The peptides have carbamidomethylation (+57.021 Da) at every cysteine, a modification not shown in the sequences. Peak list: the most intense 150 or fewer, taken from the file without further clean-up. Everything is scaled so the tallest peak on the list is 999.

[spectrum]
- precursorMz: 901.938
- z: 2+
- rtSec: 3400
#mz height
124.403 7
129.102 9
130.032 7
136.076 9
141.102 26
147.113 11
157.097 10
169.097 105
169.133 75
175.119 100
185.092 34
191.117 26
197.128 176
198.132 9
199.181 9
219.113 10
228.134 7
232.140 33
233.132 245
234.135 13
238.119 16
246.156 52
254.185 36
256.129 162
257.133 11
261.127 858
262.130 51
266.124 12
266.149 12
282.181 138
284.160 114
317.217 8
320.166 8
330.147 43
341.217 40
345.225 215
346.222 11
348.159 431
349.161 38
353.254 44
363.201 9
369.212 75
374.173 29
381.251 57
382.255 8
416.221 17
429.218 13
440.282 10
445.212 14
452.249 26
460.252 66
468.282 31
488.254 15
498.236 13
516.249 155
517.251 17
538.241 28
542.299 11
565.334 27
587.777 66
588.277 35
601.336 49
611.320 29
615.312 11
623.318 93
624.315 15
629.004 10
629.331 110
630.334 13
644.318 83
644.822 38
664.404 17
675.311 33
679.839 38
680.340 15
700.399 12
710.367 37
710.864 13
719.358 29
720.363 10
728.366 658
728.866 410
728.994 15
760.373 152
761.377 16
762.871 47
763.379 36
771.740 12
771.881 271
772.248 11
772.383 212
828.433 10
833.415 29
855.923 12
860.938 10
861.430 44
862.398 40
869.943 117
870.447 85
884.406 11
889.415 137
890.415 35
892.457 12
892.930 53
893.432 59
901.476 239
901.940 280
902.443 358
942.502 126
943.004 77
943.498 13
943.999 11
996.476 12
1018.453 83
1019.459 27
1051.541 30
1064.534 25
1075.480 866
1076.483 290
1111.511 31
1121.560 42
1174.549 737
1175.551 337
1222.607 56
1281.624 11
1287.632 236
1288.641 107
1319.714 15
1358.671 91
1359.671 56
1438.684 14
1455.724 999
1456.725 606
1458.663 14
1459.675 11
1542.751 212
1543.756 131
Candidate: M[Oxidation]LSPAIVGEEHYDVAR [99%]
Elemental formula: C78H123N21O26S
Intensity explained: 89%
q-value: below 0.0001
Fragment matches: 175.119 = y1, 246.156 = y2, 345.225 = y3, 460.252 = y4, 623.318 = y5, 760.373 = y6, 889.415 = y7, 1018.453 = y8, 1075.480 = y9, 538.241 = y9^2, 1174.549 = y10, 587.777 = y10^2, 1287.632 = y11, 644.318 = y11^2, 1358.671 = y12, 679.839 = y12^2, 1455.724 = y13, 728.366 = y13^2, 1542.751 = y14, 771.881 = y14^2, 261.127 = b2, 348.159 = b3, 445.212 = b4, 516.249 = b5, 629.331 = b6, 1458.663 = b13, 1438.684 = y13-17, 719.358 = y13-18^2, 762.871 = y14-18^2, 197.128 = b2-64, 284.160 = b3-64, 330.147 = b3-18, 452.249 = b5-64, 498.236 = b5-18, 565.334 = b6-64, 611.320 = b6-18, 664.404 = b7-64, 233.132 = a2, 320.166 = a3, 488.254 = a5, 601.336 = a6, 869.943 = precursor-64^2, 892.930 = precursor-18^2, 901.940 = precursor^2, 129.102 = internal VG-28, 141.102 = internal PA-28, 157.097 = internal VG, 169.097 = internal PA, 185.092 = internal SP, 238.119 = internal SPA-18, 256.129 = internal SPA, 282.181 = internal PAI, 341.217 = internal AIVG, 369.212 = internal LSPA, 381.251 = internal PAIV, 136.076 = Imm-Y, 198.132 = b2-64 isotope, 234.135 = a2 isotope, 257.133 = internal SPA isotope, 262.130 = b2 isotope, 349.161 = b3 isotope, 382.255 = internal PAIV isotope, 517.251 = b5 isotope, 588.277 = y10^2 isotope, 630.334 = b6 isotope, 644.822 = y11^2 isotope, 680.340 = y12^2 isotope, 728.866 = y13^2 isotope, 761.377 = y6 isotope, 763.379 = y14-18^2 isotope, 772.383 = y14^2 isotope, 870.447 = precursor-64^2 isotope, 890.415 = y7 isotope, 893.432 = precursor-18^2 isotope, 902.443 = precursor^2 isotope, 1019.459 = y8 isotope, 1076.483 = y9 isotope, 1175.551 = y10 isotope, 1288.641 = y11 isotope, 1359.671 = y12 isotope, 1456.725 = y13 isotope, 1459.675 = b13 isotope, 1543.756 = y14 isotope

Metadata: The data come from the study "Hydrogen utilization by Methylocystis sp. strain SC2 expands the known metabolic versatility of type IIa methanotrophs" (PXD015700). Species sampled: Methylocystis hydrogenophila. Proteins were cut into peptides with trypsin. Acquisition instrument: Q Exactive.